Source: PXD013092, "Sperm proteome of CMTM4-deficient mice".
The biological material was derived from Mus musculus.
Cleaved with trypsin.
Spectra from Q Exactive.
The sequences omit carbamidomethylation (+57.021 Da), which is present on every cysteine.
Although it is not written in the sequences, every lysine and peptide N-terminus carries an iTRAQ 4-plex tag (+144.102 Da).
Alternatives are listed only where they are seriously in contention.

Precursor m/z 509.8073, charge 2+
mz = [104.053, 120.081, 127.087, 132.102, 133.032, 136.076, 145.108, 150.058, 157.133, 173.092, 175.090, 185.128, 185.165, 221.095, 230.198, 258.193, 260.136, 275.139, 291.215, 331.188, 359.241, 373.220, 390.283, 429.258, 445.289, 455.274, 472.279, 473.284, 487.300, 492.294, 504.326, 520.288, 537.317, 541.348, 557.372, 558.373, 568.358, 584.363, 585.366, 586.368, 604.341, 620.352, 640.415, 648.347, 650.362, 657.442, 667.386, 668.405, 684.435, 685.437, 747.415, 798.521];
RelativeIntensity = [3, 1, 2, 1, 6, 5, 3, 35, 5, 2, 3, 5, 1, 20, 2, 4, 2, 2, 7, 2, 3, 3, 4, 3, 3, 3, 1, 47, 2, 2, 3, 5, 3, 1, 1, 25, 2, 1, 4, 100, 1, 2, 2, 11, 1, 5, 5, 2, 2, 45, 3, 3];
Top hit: LTNLVIAM, confident, 99%
Modified residues: only the fixed ones
Precursor error: -1.4 ppm
Explained intensity: 77%
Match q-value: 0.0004
From protein: A-kinase anchor protein 3 (Akap3, O88987)
Location: 132-139
Organism: Mus musculus
Measured neutral mass: 1017.600 Da
Termini: one end was not made by the enzyme
Ions assigned:
| m/z | ion |
|---|---|
| 104.053 | immonium M |
| 145.108 | intact tag |
| 150.058 | y1 |
| 157.133 | int IA-CO |
| 185.128 | int IA |
| 221.095 | y2 |
| 230.198 | a1 |
| 258.193 | b1 |
| 359.241 | b2 |
| 445.289 | a3 |
| 455.274 | b3-H2O |
| 473.284 | b3 |
| 558.373 | a4 |
| 568.358 | b4-H2O |
| 586.368 | b4 |
| 657.442 | a5 |
| 668.405 | b5-NH3 |
| 685.437 | b5 |
| 798.521 | b6 |